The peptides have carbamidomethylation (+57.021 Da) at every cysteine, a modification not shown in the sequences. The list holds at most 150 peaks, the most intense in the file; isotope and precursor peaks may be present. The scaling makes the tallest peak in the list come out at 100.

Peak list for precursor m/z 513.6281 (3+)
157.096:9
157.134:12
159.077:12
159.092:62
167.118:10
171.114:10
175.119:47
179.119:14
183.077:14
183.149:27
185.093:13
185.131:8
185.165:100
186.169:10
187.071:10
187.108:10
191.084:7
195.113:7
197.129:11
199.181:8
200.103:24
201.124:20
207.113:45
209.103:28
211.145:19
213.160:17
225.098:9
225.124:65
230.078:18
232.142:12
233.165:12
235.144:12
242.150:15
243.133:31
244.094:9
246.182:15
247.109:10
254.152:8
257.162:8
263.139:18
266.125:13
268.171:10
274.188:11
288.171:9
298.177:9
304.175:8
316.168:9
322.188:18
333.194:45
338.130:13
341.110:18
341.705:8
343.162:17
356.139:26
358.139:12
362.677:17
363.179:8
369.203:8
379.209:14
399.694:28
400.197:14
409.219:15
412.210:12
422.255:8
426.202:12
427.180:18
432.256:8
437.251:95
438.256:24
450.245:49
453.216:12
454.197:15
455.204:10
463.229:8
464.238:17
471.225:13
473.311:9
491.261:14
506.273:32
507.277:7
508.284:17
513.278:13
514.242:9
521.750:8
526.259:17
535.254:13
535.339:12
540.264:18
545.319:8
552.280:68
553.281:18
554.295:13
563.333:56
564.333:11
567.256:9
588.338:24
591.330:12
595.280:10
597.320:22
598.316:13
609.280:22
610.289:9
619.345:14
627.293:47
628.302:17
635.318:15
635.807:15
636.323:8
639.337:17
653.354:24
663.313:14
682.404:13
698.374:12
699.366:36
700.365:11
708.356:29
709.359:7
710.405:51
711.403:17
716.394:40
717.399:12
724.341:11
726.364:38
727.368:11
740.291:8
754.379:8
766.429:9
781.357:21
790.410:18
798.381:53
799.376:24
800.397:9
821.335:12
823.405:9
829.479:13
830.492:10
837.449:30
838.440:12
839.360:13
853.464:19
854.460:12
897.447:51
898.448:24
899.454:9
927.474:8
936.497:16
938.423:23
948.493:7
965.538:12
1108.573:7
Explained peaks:
m/z 246.18: y2 +VK
m/z 473.31: y4 +NL
m/z 588.34: y5 +D
m/z 716.39: y6 +Q
m/z 829.48: y7 +L
m/z 545.32: y9++ +LF
m/z 185.13: b2 +IA
m/z 322.19: b3 +H
m/z 379.21: b4 +G
m/z 450.25: b5 +A
m/z 563.33: b6 +L
m/z 710.41: b7 +F
m/z 698.37: y6-H2O
m/z 699.37: y6-NH3
m/z 167.12: b2-H2O
m/z 304.18: b3-H2O
m/z 157.13: a2
m/z 422.26: a5
m/z 535.34: a6
m/z 682.40: a7
m/z 564.33: b6 isotope
m/z 700.37: y6-NH3 isotope
m/z 711.40: b7 isotope
m/z 717.40: y6 isotope
Possible identities:
#1 IAHGALFLQDNLVK - 0.99
Mods: none
Formula: C71H115N19O19
Precursor error: +0.5 ppm
Bonds covered: 10 of 13
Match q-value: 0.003
Measured neutral mass: 1537.862 Da
Cleavage: one end was not made by the enzyme
Order taken from the database: I1-A2, N11-L12, V13-K14

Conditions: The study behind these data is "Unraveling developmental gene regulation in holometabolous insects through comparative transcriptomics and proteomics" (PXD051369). organism=Bombyx mori. Protein digestion was performed with trypsin. Acquisition details: instrument Orbitrap Exploris 480, fragmentation HCD.